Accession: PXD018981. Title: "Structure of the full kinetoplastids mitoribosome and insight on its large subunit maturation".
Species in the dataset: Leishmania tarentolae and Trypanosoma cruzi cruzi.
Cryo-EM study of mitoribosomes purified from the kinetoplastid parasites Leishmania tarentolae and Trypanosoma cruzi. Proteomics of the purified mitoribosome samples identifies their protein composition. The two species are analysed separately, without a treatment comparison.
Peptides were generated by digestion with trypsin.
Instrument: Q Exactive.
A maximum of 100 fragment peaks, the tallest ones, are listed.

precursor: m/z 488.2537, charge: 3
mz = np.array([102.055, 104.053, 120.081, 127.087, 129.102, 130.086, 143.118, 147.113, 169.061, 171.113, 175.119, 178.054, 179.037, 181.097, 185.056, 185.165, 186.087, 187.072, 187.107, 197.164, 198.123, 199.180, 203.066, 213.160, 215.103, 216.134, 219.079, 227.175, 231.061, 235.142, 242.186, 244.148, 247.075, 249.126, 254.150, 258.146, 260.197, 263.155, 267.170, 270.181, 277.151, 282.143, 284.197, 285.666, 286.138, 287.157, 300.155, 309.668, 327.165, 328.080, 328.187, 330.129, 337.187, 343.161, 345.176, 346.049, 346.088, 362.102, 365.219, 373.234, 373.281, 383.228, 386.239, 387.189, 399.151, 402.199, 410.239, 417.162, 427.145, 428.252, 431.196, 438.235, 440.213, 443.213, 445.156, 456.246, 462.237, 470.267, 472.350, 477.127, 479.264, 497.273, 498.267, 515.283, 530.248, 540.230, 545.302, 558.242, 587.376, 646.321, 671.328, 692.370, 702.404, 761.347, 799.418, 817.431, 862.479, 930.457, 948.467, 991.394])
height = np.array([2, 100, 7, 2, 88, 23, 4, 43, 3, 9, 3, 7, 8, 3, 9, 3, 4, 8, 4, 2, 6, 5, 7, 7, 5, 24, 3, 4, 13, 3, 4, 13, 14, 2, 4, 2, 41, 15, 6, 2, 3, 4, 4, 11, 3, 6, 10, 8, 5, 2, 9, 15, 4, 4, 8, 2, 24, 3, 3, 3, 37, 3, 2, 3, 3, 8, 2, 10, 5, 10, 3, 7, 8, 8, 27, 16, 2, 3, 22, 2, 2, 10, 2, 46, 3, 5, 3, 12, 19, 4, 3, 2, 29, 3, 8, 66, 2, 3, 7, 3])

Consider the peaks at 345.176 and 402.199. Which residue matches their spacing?
The gap amounts to 57.023; the matching residue is glycine (G) at residue mass 57.021.

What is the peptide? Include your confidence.
SKEGLMDDDVLLK (confidence 99%)

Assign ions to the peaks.
104.053 is Imm-M | 129.102 is y1-H2O | 817.431 is y7 | 515.283 is b5 | 147.113 is y1 | 260.197 is y2 | 373.281 is y3 | 702.404 is y6 | 445.156 is internal-DDDV | 216.134 is b2 | 346.088 is internal-DDD | 130.086 is y1-NH3 | 472.350 is y4 | 587.376 is y5 | 330.129 is internal-DDV | 247.075 is internal-MD | 231.061 is internal-DD | 300.155 is internal-EGL | 428.252 is internal-KEGL | 497.273 is b5-H2O | 328.187 is internal-DVL | 171.113 is internal-GL | 187.072 is internal-EG | 443.213 is internal-DDVL | 402.199 is b4 | 799.418 is y7-H2O | 345.176 is b3 | 948.467 is y8 | 203.066 is internal-DD-CO | 213.160 is internal-VL | 198.123 is b2-H2O | 215.103 is internal-DV | 199.180 is internal-LL-CO | 327.165 is b3-H2O | 143.118 is internal-GL-CO | 646.321 is b6 | 282.143 is internal-EGL-H2O | 227.175 is internal-LL | 187.107 is internal-DV-CO | 242.186 is y2-H2O | 219.079 is internal-MD-CO | 431.196 is internal-EGLM | 169.061 is internal-EG-H2O | 362.102 is internal-MDD | 930.457 is y8-H2O | 761.347 is b7 | 185.165 is internal-VL-CO | 102.055 is Imm-E | 258.146 is b5++ | 477.127 is internal-MDDD

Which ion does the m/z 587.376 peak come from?
Peak at m/z 587.376, assigned y5: the last 5 residues (DVLLK), charge 1+.

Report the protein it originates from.
Chromosome passenger complex (CPC) protein INCENP N terminal (LtaPh_3539500, A0A640KUY9, Leishmania tarentolae), residues 139 to 151.

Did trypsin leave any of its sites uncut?
The sequence shows 1: after K2.